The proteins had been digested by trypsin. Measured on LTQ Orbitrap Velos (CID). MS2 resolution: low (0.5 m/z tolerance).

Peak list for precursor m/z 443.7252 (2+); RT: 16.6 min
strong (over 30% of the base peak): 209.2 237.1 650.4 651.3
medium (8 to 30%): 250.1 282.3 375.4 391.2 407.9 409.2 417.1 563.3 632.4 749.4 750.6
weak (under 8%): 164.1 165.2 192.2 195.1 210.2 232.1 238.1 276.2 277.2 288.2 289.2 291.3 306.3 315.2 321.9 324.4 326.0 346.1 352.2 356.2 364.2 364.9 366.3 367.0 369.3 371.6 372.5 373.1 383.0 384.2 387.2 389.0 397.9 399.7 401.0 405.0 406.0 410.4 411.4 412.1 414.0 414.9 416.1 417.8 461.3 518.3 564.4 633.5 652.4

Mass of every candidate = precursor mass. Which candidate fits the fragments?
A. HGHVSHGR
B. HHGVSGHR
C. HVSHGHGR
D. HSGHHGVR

Answer: C
b and y ions with a match: 7 for A, 7 for B, 13 for C and 5 for D.

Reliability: 99%
Peak labels: 232.1 y2 +GR, 369.3 y3 +H, 563.3 y5 +HG, 282.3 y5²⁺, 650.4 y6 +S, 749.4 y7 +V, 375.4 y7²⁺, 237.1 b2 +HV, 461.3 b4 +SH, 518.3 b5 +G, 352.2 y3-NH3, 632.4 y6-H2O, 306.3 b3-H2O, 209.2 a2, 564.4 y5 isotope, 651.3 y6 isotope